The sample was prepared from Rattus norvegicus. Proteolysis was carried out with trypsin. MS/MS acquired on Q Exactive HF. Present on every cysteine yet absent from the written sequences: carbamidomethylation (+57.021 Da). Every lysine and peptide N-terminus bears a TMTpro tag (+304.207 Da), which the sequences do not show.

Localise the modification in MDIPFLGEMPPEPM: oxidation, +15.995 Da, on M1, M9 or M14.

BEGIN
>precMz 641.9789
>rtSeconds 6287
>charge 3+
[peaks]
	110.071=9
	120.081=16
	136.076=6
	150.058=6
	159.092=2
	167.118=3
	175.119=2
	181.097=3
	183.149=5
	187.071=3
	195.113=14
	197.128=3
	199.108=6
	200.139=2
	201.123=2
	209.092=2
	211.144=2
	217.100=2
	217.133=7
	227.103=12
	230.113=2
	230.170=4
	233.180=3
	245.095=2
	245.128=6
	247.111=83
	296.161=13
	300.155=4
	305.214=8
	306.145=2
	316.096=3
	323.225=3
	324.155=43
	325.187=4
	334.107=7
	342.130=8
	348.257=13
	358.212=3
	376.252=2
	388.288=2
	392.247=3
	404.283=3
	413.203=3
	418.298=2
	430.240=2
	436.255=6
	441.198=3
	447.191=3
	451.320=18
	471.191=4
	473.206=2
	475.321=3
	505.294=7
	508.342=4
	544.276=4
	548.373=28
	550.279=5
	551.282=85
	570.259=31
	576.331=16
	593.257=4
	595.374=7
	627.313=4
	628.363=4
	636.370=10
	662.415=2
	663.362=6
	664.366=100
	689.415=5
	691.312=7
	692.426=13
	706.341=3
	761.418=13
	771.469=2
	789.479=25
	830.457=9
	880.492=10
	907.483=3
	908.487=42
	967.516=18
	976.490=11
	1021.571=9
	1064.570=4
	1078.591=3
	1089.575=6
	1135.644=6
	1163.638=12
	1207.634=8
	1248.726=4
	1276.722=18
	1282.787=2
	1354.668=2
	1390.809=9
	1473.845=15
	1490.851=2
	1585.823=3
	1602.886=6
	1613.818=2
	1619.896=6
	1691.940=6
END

Judged by y1 at 150.058, y2 at 247.111 and y5 at 570.259, the fit is to M9 and not to M14. The fragment evidence, b2 at 551.282, b3 at 664.366 and b5 at 908.487, agrees with M9 but not with M1. The modification lies on M9, hence MDIPFLGEM[+15.9949]PPEPM.

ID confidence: very strong, 99%
Peak labels:
120.081,Imm-F
150.058,y1
167.118,internal PP-CO
183.149,internal IP-CO
187.071,internal GE
195.113,internal PP
199.108,internal PE-CO
209.092,internal PE-H2O
211.144,internal IP
217.100,internal M[+15.9949]P-CO
217.133,internal PF-CO
227.103,internal PE
245.095,internal M[+15.9949]P
245.128,internal PF
247.111,y2
300.155,internal LGE
305.214,intact tag
306.145,internal PPE-H2O
316.096,internal GEM[+15.9949]-H2O
324.155,internal PPE
334.107,internal GEM[+15.9949]
358.212,internal IPF
436.255,b1
447.191,internal LGEM[+15.9949]
471.191,internal EM[+15.9949]PP
473.206,y4
544.276,internal PFLGE
551.282,b2
570.259,y5
636.370,a3
664.366,b3
691.312,internal PFLGEM[+15.9949]
761.418,b4
880.492,a5
908.487,b5
1021.571,b6
1078.591,b7
1207.634,b8
1354.668,b9
1613.818,b12-CH4SO